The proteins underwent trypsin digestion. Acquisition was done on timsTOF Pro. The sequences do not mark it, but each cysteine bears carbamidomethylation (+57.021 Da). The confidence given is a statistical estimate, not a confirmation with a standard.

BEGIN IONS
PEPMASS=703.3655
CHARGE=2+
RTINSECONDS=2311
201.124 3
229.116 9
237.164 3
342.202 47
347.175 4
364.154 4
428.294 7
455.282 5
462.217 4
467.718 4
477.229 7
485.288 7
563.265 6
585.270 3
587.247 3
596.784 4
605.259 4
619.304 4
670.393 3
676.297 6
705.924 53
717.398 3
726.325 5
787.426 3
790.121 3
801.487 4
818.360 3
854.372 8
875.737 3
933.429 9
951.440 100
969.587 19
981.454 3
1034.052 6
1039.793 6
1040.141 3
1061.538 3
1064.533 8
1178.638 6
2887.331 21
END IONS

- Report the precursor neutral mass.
  1404.716 Da = 2 × (m/z − 1.00728).

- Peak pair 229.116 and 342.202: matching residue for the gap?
  The difference is 113.086, which corresponds to leucine or isoleucine (L/I), residue mass 113.084.

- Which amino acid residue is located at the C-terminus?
  It is lysine (K).

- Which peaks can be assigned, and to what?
  462.22 (y4), 563.27 (y5 +T), 726.33 (y6 +Y), 854.37 (y7 +Q), 951.44 (y8 +P), 1064.53 (y9 +L), 229.12 (b2 +DL), 342.20 (b3 +L), 455.28 (b4 +L), 933.43 (y8-H2O), 467.72 (y8-NH3++), 201.12 (a2)

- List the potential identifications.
  DLLLPQYTDAEK
How sure: very high

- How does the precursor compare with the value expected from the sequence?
  A theoretical m/z of 703.3641 puts the error at +2.0 ppm.

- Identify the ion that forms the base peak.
  m/z 951.440 is labelled y8, which refers to the last 8 residues (PQYTDAEK), charge 1+.

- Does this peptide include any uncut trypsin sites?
  It has none.